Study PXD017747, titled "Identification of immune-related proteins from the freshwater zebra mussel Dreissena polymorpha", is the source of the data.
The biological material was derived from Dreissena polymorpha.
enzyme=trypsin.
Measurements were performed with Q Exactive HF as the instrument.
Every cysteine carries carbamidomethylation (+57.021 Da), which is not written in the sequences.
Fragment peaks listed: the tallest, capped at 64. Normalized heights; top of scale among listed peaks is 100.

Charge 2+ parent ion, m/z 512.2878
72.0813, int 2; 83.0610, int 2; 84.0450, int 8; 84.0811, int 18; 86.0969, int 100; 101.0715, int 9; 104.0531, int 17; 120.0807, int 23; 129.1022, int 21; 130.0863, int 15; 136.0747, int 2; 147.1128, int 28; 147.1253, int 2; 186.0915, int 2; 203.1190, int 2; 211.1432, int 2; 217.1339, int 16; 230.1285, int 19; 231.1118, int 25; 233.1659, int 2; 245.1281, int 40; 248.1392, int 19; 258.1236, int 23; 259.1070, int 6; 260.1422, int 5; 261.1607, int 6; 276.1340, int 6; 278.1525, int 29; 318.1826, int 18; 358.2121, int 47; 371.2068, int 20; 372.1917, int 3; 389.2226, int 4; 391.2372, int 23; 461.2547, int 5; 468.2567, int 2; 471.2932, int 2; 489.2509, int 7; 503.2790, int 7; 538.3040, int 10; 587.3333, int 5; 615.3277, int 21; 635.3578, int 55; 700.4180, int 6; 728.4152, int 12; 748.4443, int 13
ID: QFLPFLMK (very strong)
Calculated mass: 1022.5623 Da; Precursor error: -1.2 ppm; Cleavages seen: 6 of 7; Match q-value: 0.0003; Protein match: Staphylococcal nuclease domain-containing protein 1 (DPMN_051193, A0A9D4CJC2); Organism: Dreissena polymorpha; Observed mass: 1022.561 Da
Ions assigned: {"147.1128": "y1", "278.1525": "y2", "391.2372": "y3", "538.3040": "y4", "635.3578": "y5", "318.1826": "y5²⁺", "748.4443": "y6", "276.1340": "b2", "389.2226": "b3", "129.1022": "y1-H2O", "130.0863": "y1-NH3", "260.1422": "y2-H2O", "258.1236": "b2-H2O", "259.1070": "b2-NH3", "371.2068": "b3-H2O", "372.1917": "b3-NH3", "468.2567": "b4-H2O", "615.3277": "b5-H2O", "728.4152": "b6-H2O", "101.0715": "a1", "248.1392": "a2", "503.2790": "precursor-H2O²⁺", "211.1432": "internal LP", "217.1339": "internal PF-CO", "233.1659": "internal FL-CO", "245.1281": "internal PF", "261.1607": "internal FL", "358.2121": "internal FLP", "471.2932": "internal LPFL", "489.2509": "internal PFLM", "84.0450": "imm(Q-NH3)", "84.0811": "imm(K-NH3)", "86.0969": "imm(L/I)", "104.0531": "imm(M)", "120.0807": "imm(F)"}